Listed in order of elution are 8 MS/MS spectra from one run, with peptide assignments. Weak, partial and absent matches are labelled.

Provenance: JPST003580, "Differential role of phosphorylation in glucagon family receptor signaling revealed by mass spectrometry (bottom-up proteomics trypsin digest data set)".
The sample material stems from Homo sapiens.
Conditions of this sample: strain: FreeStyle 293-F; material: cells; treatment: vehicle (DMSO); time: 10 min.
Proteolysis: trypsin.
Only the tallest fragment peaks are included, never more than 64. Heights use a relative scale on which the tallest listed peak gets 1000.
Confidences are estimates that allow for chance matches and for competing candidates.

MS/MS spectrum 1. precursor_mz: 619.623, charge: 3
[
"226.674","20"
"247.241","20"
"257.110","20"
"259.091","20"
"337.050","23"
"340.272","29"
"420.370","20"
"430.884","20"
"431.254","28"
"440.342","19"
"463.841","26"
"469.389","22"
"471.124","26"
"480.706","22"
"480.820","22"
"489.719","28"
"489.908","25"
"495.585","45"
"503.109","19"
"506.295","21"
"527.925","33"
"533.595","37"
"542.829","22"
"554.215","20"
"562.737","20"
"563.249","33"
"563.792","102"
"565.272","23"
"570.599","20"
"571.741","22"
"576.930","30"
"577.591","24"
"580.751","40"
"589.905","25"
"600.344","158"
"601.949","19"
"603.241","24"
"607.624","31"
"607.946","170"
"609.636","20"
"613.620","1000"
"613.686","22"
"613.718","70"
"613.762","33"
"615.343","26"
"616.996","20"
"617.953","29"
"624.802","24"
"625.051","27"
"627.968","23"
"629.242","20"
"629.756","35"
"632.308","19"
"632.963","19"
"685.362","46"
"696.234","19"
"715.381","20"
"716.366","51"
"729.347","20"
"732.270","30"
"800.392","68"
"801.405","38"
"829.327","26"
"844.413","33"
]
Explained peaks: 600.344 -> y6 | 715.381 -> y7 +D | 844.413 -> y8 +E | 563.792 -> y11 2+ +PGK | 685.362 -> y13 2+ +N(deam)K | 533.595 -> y15 3+ +DN | 259.091 -> b2 +EE | 571.741 -> b10 2+ | 562.737 -> b10-H2O 2+ | 563.249 -> b10-NH3 2+ | 613.620 -> precursor-H2O 3+
Putative IDs:
1. EEDNN(deam)KPGKEDGNKPGK [35%]
2. EEDN(deam)NKPGKEDGNKPGK [5%]

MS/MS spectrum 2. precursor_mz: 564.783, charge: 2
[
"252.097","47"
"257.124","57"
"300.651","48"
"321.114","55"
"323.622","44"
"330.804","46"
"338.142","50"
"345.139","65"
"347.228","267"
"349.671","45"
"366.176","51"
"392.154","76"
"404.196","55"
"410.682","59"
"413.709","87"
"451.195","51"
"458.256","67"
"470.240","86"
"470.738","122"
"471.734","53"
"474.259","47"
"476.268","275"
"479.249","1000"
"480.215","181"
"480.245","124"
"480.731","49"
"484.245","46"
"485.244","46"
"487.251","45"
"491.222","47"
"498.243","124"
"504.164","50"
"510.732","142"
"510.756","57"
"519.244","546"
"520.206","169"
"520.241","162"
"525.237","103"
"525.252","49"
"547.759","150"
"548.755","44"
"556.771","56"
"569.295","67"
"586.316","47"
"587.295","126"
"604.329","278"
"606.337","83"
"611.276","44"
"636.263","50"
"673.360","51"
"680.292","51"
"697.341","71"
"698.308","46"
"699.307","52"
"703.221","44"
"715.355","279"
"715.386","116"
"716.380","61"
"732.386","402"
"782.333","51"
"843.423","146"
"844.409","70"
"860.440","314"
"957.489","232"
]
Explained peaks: 347.228 -> y3 +SLK | 476.268 -> y4 +E | 604.329 -> y5 +Q | 732.386 -> y6 +Q | 860.440 -> y7 +Q | 957.489 -> y8 +P | 479.249 -> y8 2+ | 525.237 -> b4 | 782.333 -> b6 +QE | 458.256 -> y4-H2O | 586.316 -> y5-H2O | 587.295 -> y5-NH3 | 715.355 -> y6-NH3 | 843.423 -> y7-NH3 | 470.240 -> y8-H2O 2+ | 470.738 -> y8-NH3 2+ | 252.097 -> b2-NH3 | 636.263 -> b5-NH3 | 257.124 -> int(QQ) | 345.139 -> int(QES) | 611.276 -> int(PQQQE) | 698.308 -> int(PQQQES)
Putative IDs:
1. (cam)-NPQQQESLK [90%]
PTMs: carbamidomethylation on the N-terminus | Calculated monoisotopic mass: 1127.5571 Da | Order taken from the database: S7-K9

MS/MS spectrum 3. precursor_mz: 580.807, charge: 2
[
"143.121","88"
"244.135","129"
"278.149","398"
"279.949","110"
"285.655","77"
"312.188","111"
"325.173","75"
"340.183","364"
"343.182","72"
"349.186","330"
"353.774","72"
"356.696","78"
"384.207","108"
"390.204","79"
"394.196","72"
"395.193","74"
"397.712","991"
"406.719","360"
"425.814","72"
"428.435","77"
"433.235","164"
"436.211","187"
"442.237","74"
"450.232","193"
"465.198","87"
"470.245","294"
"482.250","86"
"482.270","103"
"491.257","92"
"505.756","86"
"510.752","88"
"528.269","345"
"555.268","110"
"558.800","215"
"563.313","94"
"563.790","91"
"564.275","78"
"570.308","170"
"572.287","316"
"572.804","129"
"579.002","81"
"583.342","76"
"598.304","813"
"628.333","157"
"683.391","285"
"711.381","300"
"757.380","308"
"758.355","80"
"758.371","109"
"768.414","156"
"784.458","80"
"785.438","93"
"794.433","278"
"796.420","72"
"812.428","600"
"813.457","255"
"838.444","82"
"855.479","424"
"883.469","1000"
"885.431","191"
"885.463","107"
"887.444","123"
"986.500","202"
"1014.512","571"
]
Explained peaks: 278.149 -> y2 +MK | 349.186 -> y3 +A | 450.232 -> y4 +T | 563.313 -> y5 +L | 470.245 -> b3 +(cam)-RQQ | 598.304 -> b4 +Q | 711.381 -> b5 +L | 812.428 -> b6 +T | 406.719 -> b6 2+ | 883.469 -> b7 +A | 442.237 -> b7 2+ | 1014.512 -> b8 +M | 794.433 -> b6-H2O | 397.712 -> b6-H2O 2+ | 433.235 -> b7-H2O 2+ | 570.308 -> a4 | 683.391 -> a5 | 572.287 -> precursor-NH3 2+
Putative IDs:
1. (cam)-RQQQLTAMK [45%]

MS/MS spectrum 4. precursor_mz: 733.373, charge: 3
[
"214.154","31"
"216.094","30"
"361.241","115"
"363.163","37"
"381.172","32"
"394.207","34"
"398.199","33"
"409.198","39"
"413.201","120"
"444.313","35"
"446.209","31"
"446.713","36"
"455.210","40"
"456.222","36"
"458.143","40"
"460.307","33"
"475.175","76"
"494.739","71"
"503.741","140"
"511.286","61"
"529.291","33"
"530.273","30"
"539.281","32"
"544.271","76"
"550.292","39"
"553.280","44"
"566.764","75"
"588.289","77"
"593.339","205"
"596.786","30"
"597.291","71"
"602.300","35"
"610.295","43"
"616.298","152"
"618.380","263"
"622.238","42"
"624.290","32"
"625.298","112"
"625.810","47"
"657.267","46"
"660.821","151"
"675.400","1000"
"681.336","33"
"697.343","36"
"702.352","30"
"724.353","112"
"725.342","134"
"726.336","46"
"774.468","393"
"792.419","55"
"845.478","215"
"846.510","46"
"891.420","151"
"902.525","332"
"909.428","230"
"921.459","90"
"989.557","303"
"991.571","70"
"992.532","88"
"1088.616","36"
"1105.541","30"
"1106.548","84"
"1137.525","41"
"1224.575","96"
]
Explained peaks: 550.292 -> y4 | 792.419 -> y6 +LE | 921.459 -> y7 +E | 1137.525 -> y9 +SE | 1224.575 -> y10 +S | 660.821 -> y11-NH3 2+ | 724.353 -> y12-H2O 2+
Putative IDs:
1. AVMTSIKQLSSEELEQFQK as its M+2 isotope [65%]
2. AVMTSIKQ(deam)LSSEELEQFQK as its M+1 isotope [5%]

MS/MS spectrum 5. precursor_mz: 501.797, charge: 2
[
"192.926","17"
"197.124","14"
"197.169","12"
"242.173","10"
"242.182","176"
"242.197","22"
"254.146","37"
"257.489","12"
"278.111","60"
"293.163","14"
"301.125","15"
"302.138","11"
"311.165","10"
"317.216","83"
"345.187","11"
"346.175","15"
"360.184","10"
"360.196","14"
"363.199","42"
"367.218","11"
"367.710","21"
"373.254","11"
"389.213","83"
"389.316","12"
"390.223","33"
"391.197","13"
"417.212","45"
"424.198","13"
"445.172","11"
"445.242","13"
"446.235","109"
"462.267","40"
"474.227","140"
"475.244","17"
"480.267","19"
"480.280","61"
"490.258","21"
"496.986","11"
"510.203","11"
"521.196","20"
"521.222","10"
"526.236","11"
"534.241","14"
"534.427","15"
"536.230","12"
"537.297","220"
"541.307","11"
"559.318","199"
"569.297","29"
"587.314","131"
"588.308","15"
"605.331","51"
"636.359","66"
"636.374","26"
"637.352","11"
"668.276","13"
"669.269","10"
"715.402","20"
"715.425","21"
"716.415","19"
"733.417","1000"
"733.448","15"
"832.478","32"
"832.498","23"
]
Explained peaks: 317.216 -> y3 +GIK | 480.280 -> y4 +Y | 537.297 -> y5 +G | 636.374 -> y6 +V | 733.417 -> y7 +P | 367.218 -> y7 2+ | 832.498 -> y8 +V | 462.267 -> y4-H2O | 242.182 -> a2 | 278.111 -> int(GYG) | 391.197 -> int(GYGI) | 417.212 -> int(PVGY) | 587.314 -> int(PVGYGI)
Putative IDs:
1. (cam)-LVPVGYGIK [90%]
PTMs: carbamidomethylation on the N-terminus | Calculated monoisotopic mass: 1001.5910 Da | Order taken from the database: G7-K9

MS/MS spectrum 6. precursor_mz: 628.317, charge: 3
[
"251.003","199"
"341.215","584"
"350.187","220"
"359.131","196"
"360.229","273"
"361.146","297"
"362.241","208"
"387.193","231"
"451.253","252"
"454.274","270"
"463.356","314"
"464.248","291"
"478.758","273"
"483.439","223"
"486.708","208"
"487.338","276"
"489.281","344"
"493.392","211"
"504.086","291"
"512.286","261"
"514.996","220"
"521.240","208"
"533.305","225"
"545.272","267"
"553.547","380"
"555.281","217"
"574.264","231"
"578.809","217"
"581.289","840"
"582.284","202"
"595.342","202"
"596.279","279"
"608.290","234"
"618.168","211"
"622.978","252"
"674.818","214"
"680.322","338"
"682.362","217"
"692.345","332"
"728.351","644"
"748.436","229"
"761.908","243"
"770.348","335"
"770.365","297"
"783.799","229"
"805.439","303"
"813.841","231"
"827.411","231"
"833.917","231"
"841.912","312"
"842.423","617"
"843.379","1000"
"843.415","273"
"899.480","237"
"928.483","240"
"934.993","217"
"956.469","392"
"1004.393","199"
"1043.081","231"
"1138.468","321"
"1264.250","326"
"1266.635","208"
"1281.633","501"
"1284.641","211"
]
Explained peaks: 581.289 -> y5 | 728.351 -> y6 +F | 843.379 -> y7 +D | 956.469 -> y8 +L | 1281.633 -> y11 +PDL | 761.908 -> y13 2+ +LK | 841.912 -> y14 2+ +C(cam) | 361.146 -> b3 +SLC(cam) | 350.187 -> b6 2+ +LKP | 464.248 -> b8 2+ +DL | 682.362 -> b6-NH3 | 512.286 -> b9-NH3 2+ | 1284.641 -> b11-H2O
Putative IDs:
1. SLC(cam)LKPDLLDFTFEGK [90%]
PTMs: carbamidomethylation on C3 | Calculated monoisotopic mass: 1881.9546 Da | Order taken from the database: S1-L2, L4-K5, D7-L8, T12-K16

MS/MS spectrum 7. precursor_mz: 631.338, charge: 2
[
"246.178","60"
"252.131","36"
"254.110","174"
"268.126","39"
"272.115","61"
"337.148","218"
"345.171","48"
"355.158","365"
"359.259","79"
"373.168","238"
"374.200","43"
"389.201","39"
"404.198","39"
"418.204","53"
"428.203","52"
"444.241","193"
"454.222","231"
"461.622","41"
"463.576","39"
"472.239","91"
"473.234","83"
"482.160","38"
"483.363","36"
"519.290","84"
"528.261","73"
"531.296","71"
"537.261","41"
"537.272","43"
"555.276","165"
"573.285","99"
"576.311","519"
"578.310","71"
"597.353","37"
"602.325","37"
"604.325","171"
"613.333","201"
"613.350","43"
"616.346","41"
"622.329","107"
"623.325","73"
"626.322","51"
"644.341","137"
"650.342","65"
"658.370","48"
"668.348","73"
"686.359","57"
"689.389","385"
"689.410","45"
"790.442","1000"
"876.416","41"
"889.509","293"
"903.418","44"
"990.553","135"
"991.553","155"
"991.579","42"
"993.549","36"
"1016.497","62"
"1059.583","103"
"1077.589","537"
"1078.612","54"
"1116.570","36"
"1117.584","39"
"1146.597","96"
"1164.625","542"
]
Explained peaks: 246.178 -> y2 +VK | 359.259 -> y3 +L | 519.290 -> y4 +C(cam) | 576.311 -> y5 +G | 689.389 -> y6 +L | 790.442 -> y7 +T | 889.509 -> y8 +V | 990.553 -> y9 +T | 1077.589 -> y10 +S | 1164.625 -> y11 +S | 373.168 -> b4 | 472.239 -> b5 +V | 573.285 -> b6 +T | 686.359 -> b7 +L | 903.418 -> b9 +GC(cam) | 1016.497 -> b10 +L | 1059.583 -> y10-H2O | 1146.597 -> y11-H2O | 254.110 -> b3-H2O | 355.158 -> b4-H2O | 454.222 -> b5-H2O | 555.276 -> b6-H2O | 668.348 -> b7-H2O | 345.171 -> a4 | 444.241 -> a5 | 658.370 -> a7 | 622.329 -> precursor-H2O 2+ | 389.201 -> int(STVT) | 991.553 -> y9 isotope
Putative IDs:
1. PSSTVTLGC(cam)LVK [99%]
PTMs: carbamidomethylation on C9 | Calculated monoisotopic mass: 1260.6748 Da | Order taken from the database: V11-K12

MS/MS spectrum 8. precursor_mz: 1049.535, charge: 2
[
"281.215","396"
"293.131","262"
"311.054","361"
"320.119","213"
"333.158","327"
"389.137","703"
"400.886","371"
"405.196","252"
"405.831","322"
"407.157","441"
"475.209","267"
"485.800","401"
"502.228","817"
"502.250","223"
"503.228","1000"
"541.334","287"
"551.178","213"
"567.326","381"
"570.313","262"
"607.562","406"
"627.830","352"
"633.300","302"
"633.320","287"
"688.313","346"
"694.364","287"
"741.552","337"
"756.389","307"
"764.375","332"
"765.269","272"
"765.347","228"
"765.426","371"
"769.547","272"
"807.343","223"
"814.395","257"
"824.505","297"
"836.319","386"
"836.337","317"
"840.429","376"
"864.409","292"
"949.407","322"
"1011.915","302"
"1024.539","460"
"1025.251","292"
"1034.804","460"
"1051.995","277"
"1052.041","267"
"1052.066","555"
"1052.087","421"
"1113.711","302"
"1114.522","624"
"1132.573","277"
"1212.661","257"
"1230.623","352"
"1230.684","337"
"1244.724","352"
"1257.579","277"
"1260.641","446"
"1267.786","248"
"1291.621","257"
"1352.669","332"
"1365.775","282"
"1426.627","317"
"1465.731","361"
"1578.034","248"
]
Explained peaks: 1352.669 -> y12 | 1465.731 -> y13 +L | 320.119 -> b2 +(cam)-DF | 407.157 -> b3 +S | 633.320 -> b5 +LI | 389.137 -> b3-H2O | 502.228 -> b4-H2O
Putative IDs:
1. (cam)-DFSLILDDVAITELSFSR [40%]